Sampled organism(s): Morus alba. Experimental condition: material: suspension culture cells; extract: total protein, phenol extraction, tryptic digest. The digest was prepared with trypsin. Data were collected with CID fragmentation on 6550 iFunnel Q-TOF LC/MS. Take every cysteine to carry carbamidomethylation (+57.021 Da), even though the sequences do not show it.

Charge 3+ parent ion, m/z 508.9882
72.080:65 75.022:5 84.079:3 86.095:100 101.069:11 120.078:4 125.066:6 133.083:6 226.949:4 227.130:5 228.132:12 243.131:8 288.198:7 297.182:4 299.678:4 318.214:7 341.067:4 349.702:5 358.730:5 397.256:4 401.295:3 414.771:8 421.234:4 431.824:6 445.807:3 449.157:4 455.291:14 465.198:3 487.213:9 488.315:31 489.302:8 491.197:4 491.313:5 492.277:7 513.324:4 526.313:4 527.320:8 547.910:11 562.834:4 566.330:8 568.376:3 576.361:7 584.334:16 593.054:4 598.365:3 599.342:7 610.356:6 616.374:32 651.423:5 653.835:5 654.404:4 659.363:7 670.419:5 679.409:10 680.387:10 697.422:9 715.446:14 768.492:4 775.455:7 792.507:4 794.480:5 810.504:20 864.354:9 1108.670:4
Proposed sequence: ELLK[+43.0058]GLIVQSLLR, 0.45; [+43.0058]-ELLKGLIVQSLLR, 0.10
Too few site-determining ions to place the modification firmly.
Matched peaks for the first candidate:
72.080,imm(V)
86.095,imm(L/I)
101.069,imm(Q)
228.132,int(VQ)
243.131,b2
288.198,y2
414.771,y7++
455.291,b8++
488.315,y4
491.313,y9-NH3++
527.320,b4
562.834,b10++
566.330,b5-H2O
576.361,y10-H2O++
584.334,b5
598.365,y5-H2O
599.342,y5-NH3
616.374,y5
679.409,b6-H2O
680.387,b6-NH3
697.422,b6
715.446,y6
792.507,b7-H2O
810.504,b7